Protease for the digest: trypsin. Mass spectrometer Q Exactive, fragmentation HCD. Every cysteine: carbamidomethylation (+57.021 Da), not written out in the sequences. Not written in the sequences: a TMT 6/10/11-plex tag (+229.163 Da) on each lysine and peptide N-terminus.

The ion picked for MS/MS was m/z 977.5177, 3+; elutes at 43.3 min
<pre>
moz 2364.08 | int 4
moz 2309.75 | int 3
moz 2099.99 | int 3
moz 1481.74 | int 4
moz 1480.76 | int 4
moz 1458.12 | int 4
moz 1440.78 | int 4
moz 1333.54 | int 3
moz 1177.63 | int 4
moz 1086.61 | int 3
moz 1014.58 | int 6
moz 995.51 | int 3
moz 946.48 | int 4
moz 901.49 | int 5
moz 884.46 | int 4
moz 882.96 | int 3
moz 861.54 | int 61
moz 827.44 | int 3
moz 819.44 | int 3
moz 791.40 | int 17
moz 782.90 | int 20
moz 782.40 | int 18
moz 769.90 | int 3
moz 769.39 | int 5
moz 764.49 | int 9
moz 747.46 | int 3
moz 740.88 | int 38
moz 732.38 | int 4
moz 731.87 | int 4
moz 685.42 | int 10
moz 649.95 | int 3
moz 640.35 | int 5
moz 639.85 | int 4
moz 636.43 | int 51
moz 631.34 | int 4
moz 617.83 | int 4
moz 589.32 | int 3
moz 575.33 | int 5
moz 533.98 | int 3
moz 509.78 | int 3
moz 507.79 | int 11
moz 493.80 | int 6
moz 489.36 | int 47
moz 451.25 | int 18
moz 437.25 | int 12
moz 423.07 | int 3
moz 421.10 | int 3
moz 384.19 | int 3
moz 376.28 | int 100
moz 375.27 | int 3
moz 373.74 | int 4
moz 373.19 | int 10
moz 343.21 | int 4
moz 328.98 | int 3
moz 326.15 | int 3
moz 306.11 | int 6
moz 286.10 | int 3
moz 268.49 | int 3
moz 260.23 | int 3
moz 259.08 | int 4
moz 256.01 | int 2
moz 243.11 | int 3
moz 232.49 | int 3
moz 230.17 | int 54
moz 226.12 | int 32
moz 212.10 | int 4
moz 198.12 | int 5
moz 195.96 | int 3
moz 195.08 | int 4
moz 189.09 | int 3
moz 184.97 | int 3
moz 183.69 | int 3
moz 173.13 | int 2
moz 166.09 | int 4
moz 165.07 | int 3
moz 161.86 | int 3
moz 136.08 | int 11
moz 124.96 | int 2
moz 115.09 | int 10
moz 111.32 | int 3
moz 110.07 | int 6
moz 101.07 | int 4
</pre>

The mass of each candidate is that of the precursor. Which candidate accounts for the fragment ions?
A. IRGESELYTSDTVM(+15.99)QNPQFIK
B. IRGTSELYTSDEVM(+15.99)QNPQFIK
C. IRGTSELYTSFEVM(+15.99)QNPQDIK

Answer: A, IRGESELYTSDTVM(+15.99)QNPQFIK. b and y ions matched to peaks: 17 for A, 9 for B and 5 for C.

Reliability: firm, 99%
Interpreted peaks: {"y1": 376.28, "y5": 861.54, "tag ion": 230.17, "y3": 636.43, "y2": 489.36, "b11++": 740.88, "int. PQ": 226.12, "b12-H2O++ M+1": 782.90, "b12-H2O++": 782.40, "b6++": 451.25, "b12++": 791.40, "b7++": 507.79, "imm Y": 136.08, "int. PQF": 373.19, "b4": 685.42, "y4": 764.49, "b7": 1014.58, "b6": 901.49, "int. PQ-CO": 198.12, "b9++ M+1": 640.35, "b6-NH3": 884.46, "int. NP": 212.10, "b9++": 639.85, "b11": 1480.76, "b4++": 343.21, "b11-H2O++": 731.87, "imm Q": 101.07, "b8": 1177.63, "y7-NH3": 1086.61, "y4-NH3": 747.46, "int. TS": 189.09, "b8++": 589.32, "int. QN": 243.11}